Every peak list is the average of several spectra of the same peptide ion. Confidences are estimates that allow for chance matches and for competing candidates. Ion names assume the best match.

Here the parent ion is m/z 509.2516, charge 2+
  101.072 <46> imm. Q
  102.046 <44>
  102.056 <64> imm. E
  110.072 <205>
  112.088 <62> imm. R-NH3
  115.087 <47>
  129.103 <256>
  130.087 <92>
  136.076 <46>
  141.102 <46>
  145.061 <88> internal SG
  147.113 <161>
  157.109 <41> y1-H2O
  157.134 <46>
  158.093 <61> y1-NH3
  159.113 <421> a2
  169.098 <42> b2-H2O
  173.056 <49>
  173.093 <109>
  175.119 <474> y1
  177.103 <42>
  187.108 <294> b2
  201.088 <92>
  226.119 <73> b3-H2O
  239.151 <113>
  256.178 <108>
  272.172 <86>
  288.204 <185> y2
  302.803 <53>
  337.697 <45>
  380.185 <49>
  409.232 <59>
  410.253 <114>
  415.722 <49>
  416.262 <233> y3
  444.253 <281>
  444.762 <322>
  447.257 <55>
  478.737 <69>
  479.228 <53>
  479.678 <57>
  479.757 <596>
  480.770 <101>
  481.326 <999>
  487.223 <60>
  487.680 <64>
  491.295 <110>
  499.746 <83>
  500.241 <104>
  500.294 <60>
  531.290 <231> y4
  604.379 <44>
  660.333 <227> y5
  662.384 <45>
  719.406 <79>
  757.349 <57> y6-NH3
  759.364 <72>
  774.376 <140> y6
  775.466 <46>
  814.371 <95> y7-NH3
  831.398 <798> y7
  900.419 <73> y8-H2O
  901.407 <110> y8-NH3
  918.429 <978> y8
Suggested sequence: VSGNEDQLR
Reliability: 0.99
Modified residues: none
Calculated mass: 1016.4887 Da
Share of listed intensity explained: 48%
Bond coverage: 8 of 8
Organism: Escherichia coli
Order taken from the database: none

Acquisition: The sample under study is from Escherichia coli. Fragmentation = HCD.